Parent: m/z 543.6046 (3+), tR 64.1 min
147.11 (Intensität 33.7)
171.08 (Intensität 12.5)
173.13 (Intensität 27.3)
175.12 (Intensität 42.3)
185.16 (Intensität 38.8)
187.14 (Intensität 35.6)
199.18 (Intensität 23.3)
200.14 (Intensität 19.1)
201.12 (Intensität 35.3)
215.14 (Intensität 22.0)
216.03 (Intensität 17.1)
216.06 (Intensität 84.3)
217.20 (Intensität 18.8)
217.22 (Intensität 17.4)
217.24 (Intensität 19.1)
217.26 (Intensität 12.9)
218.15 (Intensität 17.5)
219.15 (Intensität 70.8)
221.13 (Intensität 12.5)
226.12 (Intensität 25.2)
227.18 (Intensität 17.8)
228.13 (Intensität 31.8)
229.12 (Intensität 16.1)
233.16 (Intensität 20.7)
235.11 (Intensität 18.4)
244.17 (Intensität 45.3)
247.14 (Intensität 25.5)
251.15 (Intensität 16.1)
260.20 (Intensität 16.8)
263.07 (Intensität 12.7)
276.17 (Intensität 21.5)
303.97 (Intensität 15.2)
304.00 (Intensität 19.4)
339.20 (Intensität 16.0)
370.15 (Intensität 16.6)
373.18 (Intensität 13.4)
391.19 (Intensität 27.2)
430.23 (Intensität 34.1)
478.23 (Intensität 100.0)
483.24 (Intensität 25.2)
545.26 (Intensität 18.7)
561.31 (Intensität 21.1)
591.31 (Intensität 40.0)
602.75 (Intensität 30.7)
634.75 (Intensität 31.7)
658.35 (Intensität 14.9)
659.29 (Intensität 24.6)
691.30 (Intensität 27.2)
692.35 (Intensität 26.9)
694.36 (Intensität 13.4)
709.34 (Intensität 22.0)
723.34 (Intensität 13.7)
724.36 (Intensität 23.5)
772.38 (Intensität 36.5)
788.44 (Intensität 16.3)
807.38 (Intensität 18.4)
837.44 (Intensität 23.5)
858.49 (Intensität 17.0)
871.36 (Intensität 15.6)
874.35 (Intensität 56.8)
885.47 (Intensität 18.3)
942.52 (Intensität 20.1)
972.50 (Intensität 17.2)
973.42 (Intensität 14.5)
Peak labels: 175.12: y(1), 391.19: y(3), 478.23: y(4), 591.31: y(5), 692.35: y(6), 807.38: y(7), 370.15: b(3), 483.24: b(4), 709.34: b(6), 373.18: y(3)-H2O
Hits: {"MTHLPELDTLSSER": "99%"}
Molecular formula: C68H113N19O25S; Calculated monoisotopic mass: 1627.7876 Da; Precursor error: +2.7 ppm; Intensity explained: 20%; Cleavages seen: 9 of 13; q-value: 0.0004

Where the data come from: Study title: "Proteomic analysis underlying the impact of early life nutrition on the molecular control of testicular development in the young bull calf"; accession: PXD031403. The sample was obtained from Bos taurus. Conditions of this sample: material: testes parenchyma. Protease used: trypsin. MS2 spectra: HCD, acquired on Q Exactive.